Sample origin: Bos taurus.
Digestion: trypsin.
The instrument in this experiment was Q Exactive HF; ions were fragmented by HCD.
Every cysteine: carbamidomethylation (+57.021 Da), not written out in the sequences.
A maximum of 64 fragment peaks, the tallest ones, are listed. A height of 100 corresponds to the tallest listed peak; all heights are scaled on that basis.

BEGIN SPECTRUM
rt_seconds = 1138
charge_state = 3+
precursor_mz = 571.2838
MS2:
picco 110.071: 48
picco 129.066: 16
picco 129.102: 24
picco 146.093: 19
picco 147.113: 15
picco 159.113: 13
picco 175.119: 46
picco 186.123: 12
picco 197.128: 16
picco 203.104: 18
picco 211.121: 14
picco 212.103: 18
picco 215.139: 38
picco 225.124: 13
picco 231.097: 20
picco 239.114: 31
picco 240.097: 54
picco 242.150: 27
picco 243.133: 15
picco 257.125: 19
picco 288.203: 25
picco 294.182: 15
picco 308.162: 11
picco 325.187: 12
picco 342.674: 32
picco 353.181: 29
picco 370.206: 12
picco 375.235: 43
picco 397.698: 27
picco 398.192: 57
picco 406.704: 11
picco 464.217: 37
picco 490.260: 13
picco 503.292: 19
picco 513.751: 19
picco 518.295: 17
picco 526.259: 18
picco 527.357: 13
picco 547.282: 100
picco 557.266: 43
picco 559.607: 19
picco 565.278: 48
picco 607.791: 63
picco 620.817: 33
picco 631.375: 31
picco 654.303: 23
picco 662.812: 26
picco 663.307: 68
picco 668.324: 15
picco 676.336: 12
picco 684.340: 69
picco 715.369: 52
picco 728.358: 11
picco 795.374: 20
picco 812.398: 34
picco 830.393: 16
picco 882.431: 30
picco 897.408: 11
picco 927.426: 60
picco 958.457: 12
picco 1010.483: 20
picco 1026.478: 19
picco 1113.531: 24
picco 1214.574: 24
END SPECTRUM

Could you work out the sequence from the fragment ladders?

A neutral mass of 1710.830 Da follows from the precursor at m/z 571.2838 with charge 3+.

y ladder, read from the C-terminal end, beginning with water plus a proton (19.018):
y1 175.119: +156.101 = R
y2 288.203: +113.084 = L/I
y3 375.235: +87.032 = S
y4 490.260: +115.025 = D
y5 547.282: +57.022 = G
y6 684.340: +137.058 = H
y7 812.398: +128.058 = Q
y8 927.426: +115.028 = D
y10 1113.531: +186.105 = a mass that would fit S + V
y11 1214.574: +101.043 = T
Difference between MH+ and the last y ion: 497.26 = a gap that this step does not resolve

Start at 1.007 (a proton) and follow the b series from the N-terminus:
b2 257.125: +256.118 = possibly Q + Q
b3 370.206: +113.081 = L/I

Joining the ladders at b 370.206 and y 1214.574: 128.06 = Q

Partial sequence: <gap 256.118>LQT<gap 186.105>DQHGDSLR. L = Leu or Ile.

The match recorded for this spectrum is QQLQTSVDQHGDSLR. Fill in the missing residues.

256.118: QQ, 256.117 by calculation
186.105: SV, 186.100 by calculation
Its calculated mass is 1710.829 Da, and the precursor gives 1710.830.

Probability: 99%
Fragment assignments: 175.119 -> y1, 288.203 -> y2, 375.235 -> y3, 490.260 -> y4, 547.282 -> y5, 684.340 -> y6, 342.674 -> y6^2+, 812.398 -> y7, 406.704 -> y7^2+, 927.426 -> y8, 464.217 -> y8^2+, 513.751 -> y9^2+, 1113.531 -> y10, 557.266 -> y10^2+, 1214.574 -> y11, 607.791 -> y11^2+, 728.358 -> y13^2+, 257.125 -> b2, 370.206 -> b3, 795.374 -> y7-NH3, 397.698 -> y7-H2O^2+, 398.192 -> y7-NH3^2+, 662.812 -> y12-H2O^2+, 663.307 -> y12-NH3^2+, 239.114 -> b2-H2O, 240.097 -> b2-NH3, 353.181 -> b3-NH3, 882.431 -> b8-H2O, 1010.483 -> b9-H2O, 565.278 -> prec-H2O^3+, 242.150 -> internal-QL, 110.071 -> imm. H